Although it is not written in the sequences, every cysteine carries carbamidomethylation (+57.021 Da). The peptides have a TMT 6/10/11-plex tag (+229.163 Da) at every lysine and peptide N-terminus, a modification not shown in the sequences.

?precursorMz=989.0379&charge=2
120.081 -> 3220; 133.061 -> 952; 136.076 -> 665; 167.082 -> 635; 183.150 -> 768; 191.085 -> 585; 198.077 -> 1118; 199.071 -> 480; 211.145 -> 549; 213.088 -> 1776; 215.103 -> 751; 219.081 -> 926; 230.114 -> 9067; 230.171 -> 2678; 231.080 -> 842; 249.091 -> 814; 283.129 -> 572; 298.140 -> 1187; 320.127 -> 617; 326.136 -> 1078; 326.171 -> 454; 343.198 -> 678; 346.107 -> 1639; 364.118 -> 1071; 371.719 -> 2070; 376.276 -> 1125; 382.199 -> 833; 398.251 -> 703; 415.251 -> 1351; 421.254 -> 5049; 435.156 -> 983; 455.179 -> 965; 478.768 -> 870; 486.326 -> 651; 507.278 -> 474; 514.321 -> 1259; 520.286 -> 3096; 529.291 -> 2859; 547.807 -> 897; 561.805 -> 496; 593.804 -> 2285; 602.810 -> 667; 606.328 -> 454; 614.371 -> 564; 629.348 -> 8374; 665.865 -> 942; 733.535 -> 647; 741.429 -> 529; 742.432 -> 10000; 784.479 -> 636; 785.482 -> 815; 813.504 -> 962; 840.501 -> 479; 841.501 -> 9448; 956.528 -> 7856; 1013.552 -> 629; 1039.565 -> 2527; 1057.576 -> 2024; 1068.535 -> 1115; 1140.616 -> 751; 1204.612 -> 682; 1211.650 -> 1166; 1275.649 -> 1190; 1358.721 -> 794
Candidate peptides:
- GQVDLVDTM[Oxidation]AFLVIPN (confidence 0.99)
Modified residues: oxidation on M9 | Error: +6.1 ppm | Share of listed intensity explained: 69% | Backbone bonds with an ion: 12 of 15 | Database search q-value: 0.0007 | Protein match: Titin (Ttn, A2ASS6) | Protein positions: 20441-20456 | Taxon: Mus musculus | Observed mass: 1976.061 Da | Order taken from the database: G1-Q2, F11-V13
Fragment assignments:
120.081 -> 3220 (imm. F); 133.061 -> 952 (y1); 136.076 -> 665 (?); 167.082 -> 635 (?); 183.150 -> 768 (IP-CO internal); 191.085 -> 585 (M[Oxidation]A-CO internal); 198.077 -> 1118 (?); 199.071 -> 480 (?); 211.145 -> 549 (IP internal); 213.088 -> 1776 (y2-NH3); 215.103 -> 751 (VD internal); 219.081 -> 926 (M[Oxidation]A internal); 230.114 -> 9067 (y2); 230.171 -> 2678 (tag ion); 231.080 -> 842 (TM[Oxidation]-H2O internal); 249.091 -> 814 (TM[Oxidation] internal); 283.129 -> 572 (?); 298.140 -> 1187 (?); 320.127 -> 617 (TM[Oxidation]A internal); 326.136 -> 1078 (?); 326.171 -> 454 (y3-NH3); 343.198 -> 678 (y3); 346.107 -> 1639 (DTM[Oxidation]-H2O internal); 364.118 -> 1071 (DTM[Oxidation] internal); 371.719 -> 2070 (?); 376.276 -> 1125 (?); 382.199 -> 833 (?); 398.251 -> 703 (?); 415.251 -> 1351 (b2); 421.254 -> 5049 (?); 435.156 -> 983 (DTM[Oxidation]A internal); 455.179 -> 965 (?); 478.768 -> 870 (?); 486.326 -> 651 (a3); 507.278 -> 474 (?); 514.321 -> 1259 (b3); 520.286 -> 3096 (?); 529.291 -> 2859 (?); 547.807 -> 897 (?); 561.805 -> 496 (?); 593.804 -> 2285 (?); 602.810 -> 667 (?); 606.328 -> 454 (?); 614.371 -> 564 (?); 629.348 -> 8374 (b4); 665.865 -> 942 (?); 733.535 -> 647 (?); 741.429 -> 529 (?); 742.432 -> 10000 (b5); 784.479 -> 636 (?); 785.482 -> 815 (?); 813.504 -> 962 (a6); 840.501 -> 479 (?); 841.501 -> 9448 (b6); 956.528 -> 7856 (b7); 1013.552 -> 629 (?); 1039.565 -> 2527 (b8-H2O); 1057.576 -> 2024 (b8); 1068.535 -> 1115 (?); 1140.616 -> 751 (b9-CH4SO); 1204.612 -> 682 (b9); 1211.650 -> 1166 (b10-CH4SO); 1275.649 -> 1190 (b10); 1358.721 -> 794 (b11-CH4SO)

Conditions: The analysed material came from Mus musculus. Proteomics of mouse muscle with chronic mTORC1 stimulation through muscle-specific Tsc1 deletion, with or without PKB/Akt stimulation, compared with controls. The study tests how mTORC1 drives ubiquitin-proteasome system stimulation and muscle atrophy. The protease used was trypsin. Acquisition instrument: Q Exactive HF.